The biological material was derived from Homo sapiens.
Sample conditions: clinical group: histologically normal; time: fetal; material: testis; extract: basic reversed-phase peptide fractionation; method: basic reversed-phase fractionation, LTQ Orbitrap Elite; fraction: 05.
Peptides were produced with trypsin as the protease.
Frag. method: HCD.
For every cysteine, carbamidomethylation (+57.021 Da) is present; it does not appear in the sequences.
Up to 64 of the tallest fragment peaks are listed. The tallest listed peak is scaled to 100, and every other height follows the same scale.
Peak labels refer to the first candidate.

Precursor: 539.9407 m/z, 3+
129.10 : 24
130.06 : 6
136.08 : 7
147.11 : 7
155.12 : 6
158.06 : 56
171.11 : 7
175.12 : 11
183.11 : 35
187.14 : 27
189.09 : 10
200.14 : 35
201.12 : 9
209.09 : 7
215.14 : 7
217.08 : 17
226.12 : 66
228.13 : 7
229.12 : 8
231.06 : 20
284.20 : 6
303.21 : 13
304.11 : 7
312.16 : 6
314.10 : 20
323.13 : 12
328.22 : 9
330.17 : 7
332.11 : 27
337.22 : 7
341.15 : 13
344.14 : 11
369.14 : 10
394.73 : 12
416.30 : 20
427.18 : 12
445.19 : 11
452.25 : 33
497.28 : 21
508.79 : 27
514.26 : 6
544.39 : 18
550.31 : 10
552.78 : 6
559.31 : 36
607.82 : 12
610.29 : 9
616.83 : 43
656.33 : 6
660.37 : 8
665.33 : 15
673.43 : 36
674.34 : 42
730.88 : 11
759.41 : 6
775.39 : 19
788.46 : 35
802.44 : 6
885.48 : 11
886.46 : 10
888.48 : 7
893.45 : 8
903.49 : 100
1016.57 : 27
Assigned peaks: 129.10 y1-H2O | 130.06 a1 | 147.11 y1 | 158.06 b1 | 187.14 int(TI-CO) | 189.09 int(DT-CO) | 200.14 y3-NH3^2+ | 201.12 int(LD-CO) | 215.14 int(TI) | 217.08 int(DT) | 229.12 int(LD) | 231.06 int(DD) | 303.21 y2 | 312.16 int(DTI-H2O) | 314.10 int(DDT-H2O) | 328.22 y5-H2O^2+ | 330.17 int(DTI) | 332.11 int(DDT) | 337.22 y5^2+ | 344.14 int(LDD) | 369.14 b3-NH3 | 394.73 y6^2+ | 416.30 y3 | 445.19 int(LDDT) | 452.25 y7^2+ | 508.79 y8^2+ | 544.39 y4 | 550.31 y9-H2O^2+ | 559.31 y9^2+ | 607.82 y10-H2O^2+ | 616.83 y10^2+ | 665.33 y11-H2O^2+ | 673.43 y5 | 674.34 y11^2+ | 730.88 y12^2+ | 788.46 y6 | 885.48 y7-H2O | 886.46 y7-NH3 | 903.49 y7 | 1016.57 y8
Likeliest peptide: [Carbamyl]-NLDDTIDDEKLRK
Match confidence: 0.99
Elemental formula: C66H112N20O27
Precursor mass error: -0.2 ppm
Intensity explained: 74%
Backbone bonds with an ion: 12 of 12
From protein: Polyadenylate-binding protein 4 (PABPC4, Q13310)
Location: 300-312
Neutral mass: 1616.800 Da
Order not shown by the fragments: none